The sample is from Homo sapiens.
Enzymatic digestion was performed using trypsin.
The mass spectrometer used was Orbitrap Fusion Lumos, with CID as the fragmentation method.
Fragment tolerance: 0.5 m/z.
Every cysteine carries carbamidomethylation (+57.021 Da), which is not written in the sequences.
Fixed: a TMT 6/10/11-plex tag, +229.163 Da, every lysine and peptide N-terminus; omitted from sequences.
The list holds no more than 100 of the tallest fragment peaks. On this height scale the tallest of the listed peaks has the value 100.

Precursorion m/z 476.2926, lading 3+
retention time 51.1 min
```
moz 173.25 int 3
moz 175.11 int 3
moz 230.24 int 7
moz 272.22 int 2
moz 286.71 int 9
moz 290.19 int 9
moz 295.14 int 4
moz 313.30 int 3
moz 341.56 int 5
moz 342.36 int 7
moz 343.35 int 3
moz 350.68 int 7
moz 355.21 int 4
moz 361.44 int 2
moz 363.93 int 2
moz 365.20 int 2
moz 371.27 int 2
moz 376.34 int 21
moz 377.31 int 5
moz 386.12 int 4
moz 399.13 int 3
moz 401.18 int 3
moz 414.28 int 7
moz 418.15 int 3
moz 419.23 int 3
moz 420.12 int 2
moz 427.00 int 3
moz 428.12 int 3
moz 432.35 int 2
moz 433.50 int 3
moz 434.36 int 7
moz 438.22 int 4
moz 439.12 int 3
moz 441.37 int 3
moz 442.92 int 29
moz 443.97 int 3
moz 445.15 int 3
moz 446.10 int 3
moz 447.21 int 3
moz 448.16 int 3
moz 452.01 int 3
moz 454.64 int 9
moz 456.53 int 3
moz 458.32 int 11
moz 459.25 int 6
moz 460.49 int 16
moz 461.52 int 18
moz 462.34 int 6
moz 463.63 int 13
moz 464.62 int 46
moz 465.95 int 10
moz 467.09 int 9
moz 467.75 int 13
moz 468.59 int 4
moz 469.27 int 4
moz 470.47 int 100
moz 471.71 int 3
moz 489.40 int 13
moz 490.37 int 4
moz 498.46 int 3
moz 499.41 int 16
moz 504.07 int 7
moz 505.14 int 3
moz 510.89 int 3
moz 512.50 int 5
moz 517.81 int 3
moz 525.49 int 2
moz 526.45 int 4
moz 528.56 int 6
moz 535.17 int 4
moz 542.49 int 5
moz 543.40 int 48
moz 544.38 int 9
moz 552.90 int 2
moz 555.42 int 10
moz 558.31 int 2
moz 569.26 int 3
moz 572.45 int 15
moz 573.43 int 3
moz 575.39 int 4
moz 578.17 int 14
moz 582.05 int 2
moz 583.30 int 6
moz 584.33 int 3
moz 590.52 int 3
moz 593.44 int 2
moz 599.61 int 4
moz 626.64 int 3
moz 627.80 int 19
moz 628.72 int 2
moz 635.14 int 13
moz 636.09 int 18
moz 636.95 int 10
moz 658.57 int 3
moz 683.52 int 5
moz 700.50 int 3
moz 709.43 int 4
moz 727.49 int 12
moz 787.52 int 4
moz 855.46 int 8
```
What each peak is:
- y1, 376.34
- y1 isotope, 377.31
- y5++, 442.92
- y2, 489.40
- y2 isotope, 490.37
- y6++, 499.41
- b3, 543.40
- b3 isotope, 544.38
Peptide matches: {"LSLEEHIK": "85%"}
Mods: only the fixed ones | Calculated monoisotopic mass: 1425.8597 Da | Error: -2.6 ppm | Share of listed intensity explained: 19% | Bonds covered: 4 of 7 | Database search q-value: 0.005 | From protein: Serine-rich coiled-coil domain-containing protein 1 (CCSER1, Q9C0I3) | Position in protein: 103-110 | Organism: Homo sapiens | Measured neutral mass: 1425.856 Da | Order not fixed by the main ion series: L1-S2, E4-H6